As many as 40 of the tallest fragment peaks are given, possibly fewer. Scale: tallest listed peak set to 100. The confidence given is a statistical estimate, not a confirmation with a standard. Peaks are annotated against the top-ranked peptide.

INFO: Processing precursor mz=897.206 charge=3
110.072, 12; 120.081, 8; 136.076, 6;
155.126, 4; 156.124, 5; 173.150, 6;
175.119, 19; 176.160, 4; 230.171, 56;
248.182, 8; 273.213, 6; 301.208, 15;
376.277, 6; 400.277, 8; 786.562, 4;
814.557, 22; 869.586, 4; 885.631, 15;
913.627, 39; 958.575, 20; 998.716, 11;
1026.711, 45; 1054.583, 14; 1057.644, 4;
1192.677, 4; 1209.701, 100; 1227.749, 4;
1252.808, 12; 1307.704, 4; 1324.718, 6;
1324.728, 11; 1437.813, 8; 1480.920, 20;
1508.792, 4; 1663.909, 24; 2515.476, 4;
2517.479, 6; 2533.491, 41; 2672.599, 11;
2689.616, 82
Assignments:
m/z 175.119: y1 +R
m/z 1209.701: y9
m/z 1324.728: y10 +N[Deamidated]
m/z 1437.813: y11 +L
m/z 1663.909: y13 +PE
m/z 301.208: b1 +[TMT6plex]-A
m/z 400.277: b2 +V
m/z 814.557: b4 +GK[TMT6plex]
m/z 913.627: b5 +V
m/z 1026.711: b6 +I
m/z 1252.808: b8 +PE
m/z 1480.920: b10 +LN[Deamidated]
m/z 1192.677: y9-NH3
m/z 1307.704: y10-NH3
m/z 273.213: a1
m/z 786.562: a4
m/z 885.631: a5
m/z 998.716: a6
m/z 2689.616: precursor
m/z 120.081: imm. F
m/z 230.171: intact tag
Potential peptides:
  [TMT6plex]-AVGK[TMT6plex]VIPELN[Deamidated]GK[TMT6plex]LTGMAFR - 99%
PTMs: a TMT 6/10/11-plex tag on the N-terminus, a TMT 6/10/11-plex tag on K4, deamidation on N10 and a TMT 6/10/11-plex tag on K12; Calculated mass: 2688.5969 Da; Matched intensity: 75%; Cleavages seen: 9 of 18; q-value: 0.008; Protein: Glyceraldehyde-3-phosphate dehydrogenase (GAPDH, P04406); Measured neutral mass: 2688.596 Da

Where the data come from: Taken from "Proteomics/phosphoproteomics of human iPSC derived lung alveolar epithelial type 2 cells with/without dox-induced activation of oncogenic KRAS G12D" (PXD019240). The material is from Homo sapiens. Digestion: trypsin. Spectra from Q Exactive HF-X. These are deconvoluted peaks, so an ion of higher charge, the precursor included, can appear at its 1+ m/z.